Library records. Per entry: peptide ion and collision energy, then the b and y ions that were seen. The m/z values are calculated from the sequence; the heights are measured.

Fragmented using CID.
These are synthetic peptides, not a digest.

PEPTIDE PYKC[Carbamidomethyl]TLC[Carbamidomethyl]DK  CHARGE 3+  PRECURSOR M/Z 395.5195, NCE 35
m/z: 147.113; Int: 9 = y1
m/z: 195.113; Int: 1 = b3++
m/z: 211.589; Int: 1 = y3++
m/z: 261.123; Int: 9 = b2
m/z: 262.140; Int: 4 = y2
m/z: 268.131; Int: 2 = y4++
m/z: 275.128; Int: 7 = b4++
m/z: 318.655; Int: 1 = y5++
m/z: 325.652; Int: 4 = b5++
m/z: 382.194; Int: 7 = b6++
m/z: 389.218; Int: 18 = b3
m/z: 422.170; Int: 32 = y3
m/z: 462.209; Int: 1 = b7++
m/z: 462.717; Int: 28 = y7++
m/z: 519.723; Int: 35 = b8++
m/z: 535.254; Int: 21 = y4
m/z: 544.249; Int: 100 = y8++
m/z: 549.249; Int: 4 = b4
m/z: 636.302; Int: 7 = y5
m/z: 650.297; Int: 2 = b5
m/z: 763.381; Int: 2 = b6
m/z: 796.333; Int: 10 = y6
m/z: 923.411; Int: 1 = b7
m/z: 924.428; Int: 1 = y7

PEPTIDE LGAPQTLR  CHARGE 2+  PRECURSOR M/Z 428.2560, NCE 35
m/z: 171.113; Int: 22 = b2
m/z: 175.119; Int: 3 = y1
m/z: 242.150; Int: 21 = b3
m/z: 259.158; Int: 1 = y4++
m/z: 288.203; Int: 2 = y2
m/z: 307.685; Int: 100 = y5++
m/z: 339.203; Int: 1 = b4
m/z: 343.203; Int: 45 = y6++
m/z: 371.714; Int: 1 = y7++
m/z: 389.251; Int: 7 = y3
m/z: 467.261; Int: 2 = b5
m/z: 517.309; Int: 5 = y4
m/z: 568.309; Int: 1 = b6
m/z: 614.362; Int: 64 = y5
m/z: 681.393; Int: 2 = b7
m/z: 685.399; Int: 8 = y6
m/z: 742.421; Int: 11 = y7

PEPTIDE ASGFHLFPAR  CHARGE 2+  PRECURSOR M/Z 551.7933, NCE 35
m/z: 159.076; Int: 1 = b2
m/z: 175.119; Int: 7 = y1
m/z: 216.098; Int: 2 = b3
m/z: 246.156; Int: 2 = y2
m/z: 302.184; Int: 6 = y5++
m/z: 307.158; Int: 1 = b6++
m/z: 343.209; Int: 54 = y3
m/z: 363.166; Int: 3 = b4
m/z: 370.714; Int: 66 = y6++
m/z: 429.219; Int: 2 = b8++
m/z: 444.248; Int: 15 = y7++
m/z: 472.759; Int: 51 = y8++
m/z: 490.277; Int: 100 = y4
m/z: 500.225; Int: 38 = b5
m/z: 516.275; Int: 22 = y9++
m/z: 603.361; Int: 76 = y5
m/z: 613.309; Int: 52 = b6
m/z: 740.420; Int: 49 = y6
m/z: 760.378; Int: 42 = b7
m/z: 857.430; Int: 2 = b8
m/z: 887.489; Int: 2 = y7
m/z: 928.468; Int: 9 = b9
m/z: 944.510; Int: 5 = y8
m/z: 1031.542; Int: 1 = y9

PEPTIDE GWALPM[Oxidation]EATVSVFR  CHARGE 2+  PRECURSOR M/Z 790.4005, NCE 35
m/z: 244.108; Int: 5 = b2
m/z: 315.145; Int: 27 = b3
m/z: 322.187; Int: 2 = y2
m/z: 390.224; Int: 1 = y7++
m/z: 421.256; Int: 2 = y3
m/z: 428.229; Int: 18 = b4
m/z: 508.288; Int: 20 = y4
m/z: 528.263; Int: 1 = y9++
m/z: 576.790; Int: 38 = y10++
m/z: 607.356; Int: 56 = y5
m/z: 633.332; Int: 27 = y11++
m/z: 672.317; Int: 1 = b6
m/z: 708.404; Int: 8 = y6
m/z: 761.890; Int: 4 = y13++
m/z: 779.441; Int: 3 = y7
m/z: 801.360; Int: 1 = b7
m/z: 872.397; Int: 3 = b8
m/z: 908.484; Int: 2 = y8
m/z: 973.445; Int: 4 = b9
m/z: 1055.519; Int: 4 = y9
m/z: 1072.513; Int: 12 = b10
m/z: 1152.572; Int: 100 = y10
m/z: 1159.545; Int: 2 = b11
m/z: 1258.614; Int: 2 = b12
m/z: 1265.656; Int: 6 = y11
m/z: 1336.693; Int: 2 = y12
m/z: 1405.682; Int: 3 = b13

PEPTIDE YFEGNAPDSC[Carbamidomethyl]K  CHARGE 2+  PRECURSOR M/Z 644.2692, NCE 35
m/z: 303.631; Int: 1 = y5++
m/z: 307.143; Int: 4 = y2
m/z: 311.139; Int: 34 = b2
m/z: 339.150; Int: 1 = y6++
m/z: 394.175; Int: 11 = y3
m/z: 396.171; Int: 1 = y7++
m/z: 424.682; Int: 1 = y8++
m/z: 440.182; Int: 15 = b3
m/z: 489.203; Int: 7 = y9++
m/z: 497.203; Int: 4 = b4
m/z: 509.202; Int: 4 = y4
m/z: 562.737; Int: 12 = y10++
m/z: 606.255; Int: 100 = y5
m/z: 611.246; Int: 13 = b5
m/z: 677.292; Int: 33 = y6
m/z: 682.283; Int: 23 = b6
m/z: 779.336; Int: 1 = b7
m/z: 791.335; Int: 14 = y7
m/z: 848.357; Int: 61 = y8
m/z: 894.363; Int: 6 = b8
m/z: 977.399; Int: 95 = y9
m/z: 981.395; Int: 2 = b9
m/z: 1124.468; Int: 5 = y10
m/z: 1141.426; Int: 3 = b10

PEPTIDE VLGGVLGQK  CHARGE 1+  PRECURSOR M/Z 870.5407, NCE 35
m/z: 270.181; Int: 1 = b3
m/z: 275.171; Int: 2 = y2
m/z: 327.203; Int: 13 = b4
m/z: 332.193; Int: 31 = y3
m/z: 426.271; Int: 21 = b5
m/z: 445.277; Int: 57 = y4
m/z: 539.355; Int: 16 = b6
m/z: 544.345; Int: 9 = y5
m/z: 596.377; Int: 11 = b7
m/z: 601.367; Int: 19 = y6
m/z: 658.388; Int: 100 = y7
m/z: 724.435; Int: 26 = b8
m/z: 771.472; Int: 15 = y8

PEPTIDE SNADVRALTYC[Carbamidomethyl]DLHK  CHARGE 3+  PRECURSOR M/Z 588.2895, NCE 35
m/z: 199.132; Int: 1 = y3++
m/z: 202.082; Int: 13 = b2
m/z: 256.645; Int: 1 = y4++
m/z: 273.119; Int: 4 = b3
m/z: 284.172; Int: 2 = y2
m/z: 336.660; Int: 2 = y5++
m/z: 357.680; Int: 2 = b7++
m/z: 388.146; Int: 5 = b4
m/z: 397.256; Int: 8 = y3
m/z: 414.222; Int: 5 = b8++
m/z: 418.192; Int: 10 = y6++
m/z: 464.746; Int: 2 = b9++
m/z: 468.716; Int: 7 = y7++
m/z: 487.215; Int: 1 = b5
m/z: 512.283; Int: 6 = y4
m/z: 525.258; Int: 1 = y8++
m/z: 546.278; Int: 2 = b10++
m/z: 560.776; Int: 2 = y9++
m/z: 626.293; Int: 3 = b11++
m/z: 638.827; Int: 3 = y10++
m/z: 643.316; Int: 2 = b6
m/z: 672.313; Int: 18 = y5
m/z: 683.806; Int: 2 = b12++
m/z: 688.361; Int: 36 = y11++
m/z: 714.353; Int: 3 = b7
m/z: 745.875; Int: 47 = y12++
m/z: 781.393; Int: 100 = y13++
m/z: 808.878; Int: 13 = b14++
m/z: 827.437; Int: 5 = b8
m/z: 835.377; Int: 16 = y6
m/z: 838.415; Int: 4 = y14++
m/z: 928.485; Int: 4 = b9
m/z: 936.424; Int: 13 = y7
m/z: 1049.508; Int: 1 = y8
m/z: 1091.548; Int: 2 = b10
m/z: 1120.546; Int: 1 = y9
m/z: 1479.690; Int: 1 = b13

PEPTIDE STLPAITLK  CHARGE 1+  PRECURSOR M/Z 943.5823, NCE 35
m/z: 302.171; Int: 1 = b3
m/z: 361.245; Int: 20 = y3
m/z: 399.224; Int: 1 = b4
m/z: 470.261; Int: 8 = b5
m/z: 474.329; Int: 11 = y4
m/z: 545.366; Int: 2 = y5
m/z: 583.345; Int: 11 = b6
m/z: 642.419; Int: 100 = y6
m/z: 684.393; Int: 11 = b7
m/z: 755.503; Int: 16 = y7
m/z: 797.477; Int: 9 = b8
m/z: 856.550; Int: 2 = y8

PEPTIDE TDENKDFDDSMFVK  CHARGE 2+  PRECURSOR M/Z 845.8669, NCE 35
m/z: 246.181; Int: 3 = y2
m/z: 346.124; Int: 4 = b3
m/z: 393.250; Int: 11 = y3
m/z: 421.192; Int: 1 = y7++
m/z: 460.167; Int: 7 = b4
m/z: 483.196; Int: 1 = b8++
m/z: 524.290; Int: 15 = y4
m/z: 552.239; Int: 2 = y9++
m/z: 584.225; Int: 5 = b10++
m/z: 588.262; Int: 9 = b5
m/z: 611.322; Int: 58 = y5
m/z: 616.287; Int: 10 = y10++
m/z: 649.746; Int: 4 = b11++
m/z: 673.308; Int: 35 = y11++
m/z: 703.289; Int: 21 = b6
m/z: 723.280; Int: 5 = b12++
m/z: 726.349; Int: 48 = y6
m/z: 737.830; Int: 45 = y12++
m/z: 772.814; Int: 7 = b13++
m/z: 795.343; Int: 10 = y13++
m/z: 850.358; Int: 2 = b7
m/z: 965.385; Int: 34 = b8
m/z: 988.444; Int: 50 = y8
m/z: 1080.412; Int: 34 = b9
m/z: 1103.471; Int: 100 = y9
m/z: 1167.444; Int: 6 = b10
m/z: 1231.566; Int: 20 = y10
m/z: 1298.484; Int: 12 = b11
m/z: 1345.609; Int: 8 = y11
m/z: 1445.553; Int: 13 = b12
m/z: 1474.652; Int: 2 = y12
m/z: 1544.621; Int: 14 = b13